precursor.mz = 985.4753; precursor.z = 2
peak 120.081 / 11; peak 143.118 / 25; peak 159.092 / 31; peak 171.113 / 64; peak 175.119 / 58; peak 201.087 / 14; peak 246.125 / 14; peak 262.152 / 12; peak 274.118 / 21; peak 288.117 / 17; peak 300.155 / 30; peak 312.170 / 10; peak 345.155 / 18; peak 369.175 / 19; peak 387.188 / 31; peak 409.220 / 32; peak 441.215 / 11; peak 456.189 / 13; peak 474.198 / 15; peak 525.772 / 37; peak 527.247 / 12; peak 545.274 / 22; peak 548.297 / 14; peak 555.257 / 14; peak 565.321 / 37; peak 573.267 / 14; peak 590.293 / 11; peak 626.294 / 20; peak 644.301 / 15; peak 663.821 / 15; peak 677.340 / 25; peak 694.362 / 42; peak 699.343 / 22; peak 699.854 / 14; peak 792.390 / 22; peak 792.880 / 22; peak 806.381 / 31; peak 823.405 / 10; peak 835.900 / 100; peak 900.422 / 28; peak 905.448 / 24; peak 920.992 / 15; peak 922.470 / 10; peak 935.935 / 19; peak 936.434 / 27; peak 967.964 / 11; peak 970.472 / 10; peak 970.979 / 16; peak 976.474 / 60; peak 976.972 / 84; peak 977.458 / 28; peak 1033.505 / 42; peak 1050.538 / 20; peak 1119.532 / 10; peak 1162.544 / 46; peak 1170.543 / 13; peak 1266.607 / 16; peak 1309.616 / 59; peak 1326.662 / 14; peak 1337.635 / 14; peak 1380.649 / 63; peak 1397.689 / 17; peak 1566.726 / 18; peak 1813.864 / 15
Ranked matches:
1. VAESWAFEQVEERFSR | firm, 99%
Chemical formula: C88H128N24O28
Calculated mass: 1968.9330 Da
Mass error: +1.6 ppm
Cleavages seen: 15 of 15
Measured neutral mass: 1968.936 Da
Assignments: imm F = 120.08, a2+ = 143.12, imm W = 159.09, b2+ = 171.11, y1+ = 175.12, internal AE = 201.09, internal SW-CO = 246.13, y2+ = 262.15, internal SW = 274.12, internal AES = 288.12, b3+ = 300.16, internal SWA = 345.16, b4-H2O+ = 369.18, b4+ = 387.19, y3+ = 409.22, internal AESW = 474.20, y8++ = 525.77, a5+ = 545.27, y4-NH3+ = 548.30, b5-H2O+ = 555.26, y4+ = 565.32, b5+ = 573.27, y9++ = 590.29, b6-H2O+ = 626.29, b6+ = 644.30, y10++ = 663.82, y5-NH3+ = 677.34, y5+ = 694.36, y11++ = 699.34, y12++ = 792.39, y6-NH3+ = 806.38, y6+ = 823.41, y13++ = 835.90, y14++ = 900.42, y7-NH3+ = 905.45, y7+ = 922.47, y15++ = 935.94, y15++ isotope = 936.43, p-H2O++ = 976.47, p-NH3++ = 976.97, y8-NH3+ = 1033.51, y8+ = 1050.54, y9-NH3+ = 1162.54, y10-NH3+ = 1309.62, y11-NH3+ = 1380.65, y11+ = 1397.69, y12-NH3+ = 1566.73

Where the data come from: Conditions of this sample: run type: standard. Tandem mass spectra were obtained by HCD. No biological sample was used; the peptides were synthesised.